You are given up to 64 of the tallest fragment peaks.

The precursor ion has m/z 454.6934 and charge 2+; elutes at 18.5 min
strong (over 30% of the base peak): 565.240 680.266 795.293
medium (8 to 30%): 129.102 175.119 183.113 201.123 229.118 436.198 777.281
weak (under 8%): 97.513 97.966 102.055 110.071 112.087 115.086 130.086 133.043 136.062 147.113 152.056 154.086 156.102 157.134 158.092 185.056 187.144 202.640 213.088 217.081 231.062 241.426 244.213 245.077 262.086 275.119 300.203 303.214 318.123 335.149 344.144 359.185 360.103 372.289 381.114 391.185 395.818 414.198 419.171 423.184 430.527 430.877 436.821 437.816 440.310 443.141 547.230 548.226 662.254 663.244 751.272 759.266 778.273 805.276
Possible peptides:
1) LDDETC[Carbamidomethyl]R, 99%
Modifications: carbamidomethylation on C6
Molecular formula: C34H57N11O16S
Precursor error: +1.9 ppm
Explained intensity: 79%
Source protein: Grainin, putative (EHI_120360, B1N4A1)
Position in protein: 79-85
Taxon: Entamoeba histolytica
Order taken from the database: none
Fragment assignments: 102.055 (immonium E) | 112.087 (immonium R-17) | 133.043 (immonium C(cam)) | 158.092 (y1-17) | 175.119 (y1) | 201.123 (a2) | 217.081 (int DE-28) | 229.118 (b2) | 231.062 (int DD) | 245.077 (int DE) | 262.086 (int TC[Carbamidomethyl]) | 318.123 (y2-17) | 335.149 (y2) | 344.144 (b3) | 360.103 (int DDE) | 419.171 (y3-17) | 436.198 (y3) | 547.230 (y4-18) | 565.240 (y4) | 662.254 (y5-18) | 663.244 (y5-17) | 680.266 (y5) | 777.281 (y6-18) | 778.273 (y6-17) | 795.293 (y6)

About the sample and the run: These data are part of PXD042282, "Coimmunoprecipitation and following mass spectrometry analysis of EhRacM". Sample source (organism): Entamoeba histolytica HM-1:IMSS. Recorded for this sample: strain: HM-1:IMSS; material: trophozoites; genotype: empty vector (pEhEx-HA mock); treatment: DSP crosslinking; medium: BIS medium; extract: anti-HA co-immunoprecipitation eluate. Protease used: trypsin. The experiment used Orbitrap Fusion Lumos as its mass spectrometer.